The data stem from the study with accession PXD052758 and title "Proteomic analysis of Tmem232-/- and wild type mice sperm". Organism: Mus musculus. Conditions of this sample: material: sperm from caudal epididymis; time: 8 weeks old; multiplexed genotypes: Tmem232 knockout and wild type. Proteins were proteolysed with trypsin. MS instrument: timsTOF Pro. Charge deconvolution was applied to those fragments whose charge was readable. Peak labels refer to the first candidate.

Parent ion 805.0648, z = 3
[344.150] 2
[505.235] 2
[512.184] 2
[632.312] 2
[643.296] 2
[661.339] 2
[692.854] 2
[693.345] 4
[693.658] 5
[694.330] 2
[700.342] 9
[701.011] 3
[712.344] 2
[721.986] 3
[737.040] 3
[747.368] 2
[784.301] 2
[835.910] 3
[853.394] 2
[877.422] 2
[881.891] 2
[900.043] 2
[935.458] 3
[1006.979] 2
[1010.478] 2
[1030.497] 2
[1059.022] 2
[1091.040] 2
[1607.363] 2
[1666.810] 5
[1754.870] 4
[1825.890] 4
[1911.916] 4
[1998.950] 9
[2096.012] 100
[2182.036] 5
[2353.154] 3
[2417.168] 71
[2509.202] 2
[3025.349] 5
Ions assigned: y12++ at 692.854, y16 at 1666.810, y17++ +S at 877.422, y19 +SA at 1911.916, y20 +S at 1998.950, y21 +P at 2096.012, b8 at 747.368
Match: GFIPSSASGGPAPGHYNVNESLVR, fairly high, 90%
Molecular formula: C106H161N31O34 | Theoretical neutral mass: 2412.1822 Da | Error: -4.0 ppm | Backbone bonds with an ion: 6 of 23 | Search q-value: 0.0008 | Measured neutral mass: 2412.173 Da | Residues whose order the peaks leave open: G1-I3, S6-A7, G9-A12, P13-R24